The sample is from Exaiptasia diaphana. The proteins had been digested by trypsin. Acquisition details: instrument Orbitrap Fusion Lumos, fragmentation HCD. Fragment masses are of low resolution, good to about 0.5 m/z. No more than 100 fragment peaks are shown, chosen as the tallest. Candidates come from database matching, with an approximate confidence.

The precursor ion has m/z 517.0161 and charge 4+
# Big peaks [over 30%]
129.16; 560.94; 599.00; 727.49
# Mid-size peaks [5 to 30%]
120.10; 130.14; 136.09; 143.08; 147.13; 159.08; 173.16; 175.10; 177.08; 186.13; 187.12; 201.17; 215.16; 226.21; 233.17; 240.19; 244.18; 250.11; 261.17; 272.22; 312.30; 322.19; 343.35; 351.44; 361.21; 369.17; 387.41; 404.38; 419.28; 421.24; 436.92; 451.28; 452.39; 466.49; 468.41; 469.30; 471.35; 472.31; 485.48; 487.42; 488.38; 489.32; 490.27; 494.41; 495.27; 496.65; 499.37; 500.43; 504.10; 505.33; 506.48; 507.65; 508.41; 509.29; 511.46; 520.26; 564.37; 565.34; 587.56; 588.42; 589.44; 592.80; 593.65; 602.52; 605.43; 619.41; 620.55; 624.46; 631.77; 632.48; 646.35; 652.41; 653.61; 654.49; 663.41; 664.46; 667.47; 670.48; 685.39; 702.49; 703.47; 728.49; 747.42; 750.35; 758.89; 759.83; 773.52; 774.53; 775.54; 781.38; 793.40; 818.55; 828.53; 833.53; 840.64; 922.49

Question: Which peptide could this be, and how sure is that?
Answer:
1. DGVNYIRPYDVANVKGER	99%

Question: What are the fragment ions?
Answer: Y immonium (136.09) | b2 (173.16) | y1 (175.10) | a3 (244.18) | b3 (272.22) | y3 (361.21) | y4 (489.32) | y9^2+ (494.41) | y14^3+ (560.94) | y5 (588.42) | y15^3+ (599.00) | y11^2+ (624.46) | y6 or y12^2+ (702.49) | y7 (773.52) | b7 (818.55) | y14^2+ (840.64)

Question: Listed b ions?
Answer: b2, b3 and b7.

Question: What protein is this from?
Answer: Proteasome subunit beta (A0A913XIX8), residues 223 to 240.

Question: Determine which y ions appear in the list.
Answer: y1, y3, y4, y5, y7, y9, y11, y14 and y15.